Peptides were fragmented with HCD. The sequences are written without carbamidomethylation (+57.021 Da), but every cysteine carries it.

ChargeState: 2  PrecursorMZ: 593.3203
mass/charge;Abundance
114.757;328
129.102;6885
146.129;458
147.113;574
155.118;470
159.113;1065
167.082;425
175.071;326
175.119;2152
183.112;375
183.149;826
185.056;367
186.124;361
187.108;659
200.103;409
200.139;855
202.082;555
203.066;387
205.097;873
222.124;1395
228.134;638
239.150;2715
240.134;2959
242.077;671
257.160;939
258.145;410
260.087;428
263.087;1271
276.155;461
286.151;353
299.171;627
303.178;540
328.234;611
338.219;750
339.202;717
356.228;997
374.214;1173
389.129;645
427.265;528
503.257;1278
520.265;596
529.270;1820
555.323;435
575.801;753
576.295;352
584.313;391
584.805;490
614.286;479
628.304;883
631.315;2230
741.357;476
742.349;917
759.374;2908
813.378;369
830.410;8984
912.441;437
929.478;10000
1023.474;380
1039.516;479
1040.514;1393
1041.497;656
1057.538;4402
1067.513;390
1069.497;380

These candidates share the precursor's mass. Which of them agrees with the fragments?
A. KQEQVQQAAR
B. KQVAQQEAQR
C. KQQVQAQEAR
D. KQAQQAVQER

Result: B, KQVAQQEAQR. Matched ions (b and y): 5 for A, 14 for B, 6 for C and 6 for D.

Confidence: 99%
Assignments: 175.119 y1 | 303.178 y2 | 374.214 y3 | 503.257 y4 | 631.315 y5 | 759.374 y6 | 830.410 y7 | 929.478 y8 | 1057.538 y9 | 529.270 y9++ | 257.160 b2 | 356.228 b3 | 427.265 b4 | 555.323 b5 | 286.151 y2-NH3 | 614.286 y5-NH3 | 741.357 y6-H2O | 742.349 y6-NH3 | 813.378 y7-NH3 | 1040.514 y9-NH3 | 520.265 y9-H2O++ | 239.150 b2-H2O | 240.134 b2-NH3 | 338.219 b3-H2O | 339.202 b3-NH3 | 328.234 a3 | 584.313 parent-H2O++ | 584.805 parent-NH3++ | 200.103 internal-AQ | 200.139 internal-QV-CO | 228.134 internal-QV | 299.171 internal-QVA